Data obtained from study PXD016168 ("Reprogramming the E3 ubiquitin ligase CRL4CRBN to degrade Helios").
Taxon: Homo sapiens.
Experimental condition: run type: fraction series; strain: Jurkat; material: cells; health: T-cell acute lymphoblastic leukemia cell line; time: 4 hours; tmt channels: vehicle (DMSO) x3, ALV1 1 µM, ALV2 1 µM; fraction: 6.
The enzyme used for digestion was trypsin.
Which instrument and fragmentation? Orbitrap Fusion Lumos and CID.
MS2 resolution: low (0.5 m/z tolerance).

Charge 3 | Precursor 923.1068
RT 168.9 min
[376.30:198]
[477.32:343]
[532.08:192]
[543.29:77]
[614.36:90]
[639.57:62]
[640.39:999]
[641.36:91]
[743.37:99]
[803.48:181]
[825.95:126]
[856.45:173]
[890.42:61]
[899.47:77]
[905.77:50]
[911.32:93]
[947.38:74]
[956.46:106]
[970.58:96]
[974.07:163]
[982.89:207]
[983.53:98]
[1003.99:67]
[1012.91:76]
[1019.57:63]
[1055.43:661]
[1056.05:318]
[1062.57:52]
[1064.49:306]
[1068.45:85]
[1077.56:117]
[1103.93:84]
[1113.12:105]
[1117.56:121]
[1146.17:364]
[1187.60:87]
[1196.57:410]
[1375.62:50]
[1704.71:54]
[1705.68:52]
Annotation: y1 (376.30), y2 (477.32), y3 (640.39), y4 (803.48), y6 (1019.57), y8++ (639.57), y11++ (825.95), y12++ (899.47), y13++ (956.46), y14++ (1012.91), y15++ (1077.56), y16++ (1113.12), b5 (543.29), b6 (614.36), b7 (743.37), b8 (856.45), b9 (970.58), b10 (1117.56), b17++ (982.89), b18++ (1064.49), b19++ (1146.17), b20++ (1196.57), y12-H2O++ (890.42), y13-H2O++ (947.38), y14-H2O++ (1003.99), y15-H2O++ (1068.45), y16-H2O++ (1103.93), b17-H2O++ (974.07), b18-H2O++ (1055.43), b20-H2O++ (1187.60), y3 isotope (641.36)
Top hit: TSQLLAELNFEEDEEDTYYTK(+229.16) (0.99)
PTMs: a TMT 6/10/11-plex tag on K21
Elemental formula: C119[13C]4H184N25[15N]O46
Calculated mass: 2766.2963 Da
Precursor mass error: +0.8 ppm
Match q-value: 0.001
Measured neutral mass: 2766.299 Da